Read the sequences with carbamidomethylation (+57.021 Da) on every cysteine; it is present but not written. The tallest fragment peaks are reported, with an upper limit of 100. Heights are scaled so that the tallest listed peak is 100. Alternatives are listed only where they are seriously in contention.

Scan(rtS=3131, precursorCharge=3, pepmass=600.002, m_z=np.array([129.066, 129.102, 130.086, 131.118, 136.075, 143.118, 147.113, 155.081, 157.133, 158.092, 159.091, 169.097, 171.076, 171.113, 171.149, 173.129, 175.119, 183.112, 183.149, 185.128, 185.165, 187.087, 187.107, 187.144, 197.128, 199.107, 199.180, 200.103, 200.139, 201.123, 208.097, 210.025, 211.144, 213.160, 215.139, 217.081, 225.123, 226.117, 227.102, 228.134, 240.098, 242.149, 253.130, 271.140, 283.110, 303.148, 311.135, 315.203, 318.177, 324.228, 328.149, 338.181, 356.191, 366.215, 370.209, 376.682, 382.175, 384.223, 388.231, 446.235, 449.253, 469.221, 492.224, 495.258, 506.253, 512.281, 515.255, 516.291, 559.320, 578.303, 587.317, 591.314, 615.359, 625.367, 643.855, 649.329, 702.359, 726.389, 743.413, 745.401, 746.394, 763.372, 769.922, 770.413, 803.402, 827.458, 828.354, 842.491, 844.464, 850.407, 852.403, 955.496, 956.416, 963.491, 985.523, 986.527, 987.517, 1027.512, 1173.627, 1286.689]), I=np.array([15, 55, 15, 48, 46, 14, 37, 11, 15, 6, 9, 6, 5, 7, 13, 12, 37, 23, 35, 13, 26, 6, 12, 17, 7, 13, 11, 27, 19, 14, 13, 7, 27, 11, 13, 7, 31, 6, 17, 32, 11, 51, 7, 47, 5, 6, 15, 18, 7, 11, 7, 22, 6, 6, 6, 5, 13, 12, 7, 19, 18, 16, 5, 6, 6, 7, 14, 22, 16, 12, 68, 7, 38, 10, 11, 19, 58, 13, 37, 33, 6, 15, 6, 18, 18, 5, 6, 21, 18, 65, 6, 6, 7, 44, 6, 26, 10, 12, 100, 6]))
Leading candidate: LQQAALPLLSNAECK(me)K
Conf.: likely
Next best: LQQAALPLLSNAE(me)CKK [long shot]
Neutral mass: 1796.984 Da
Marked peaks (first sequence):
y10	1173.627
y10²⁺	587.317
y7	850.407
y1-H2O	129.102
b2	242.149
int QAA	271.140
y8	963.491
y1	147.113
b2-NH3	225.123
y5	649.329
y3	449.253
y14-NH3²⁺	770.413
y1-NH3	130.086
y6	763.372
int QAAL	384.223
int LPL	324.228
y11²⁺	643.855
b6	625.367
b5	512.281
b5-NH3	495.258
y14-H2O²⁺	769.922
b3	370.209

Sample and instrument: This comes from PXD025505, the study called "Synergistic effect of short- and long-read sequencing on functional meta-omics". Experimental condition: organism: human gut metagenome; material: feces; clinical group: healthy; extract: protein fraction from sequential DNA/RNA/protein extraction, in-gel tryptic digest. Digestion enzyme: trypsin. The instrument was Q Exactive HF.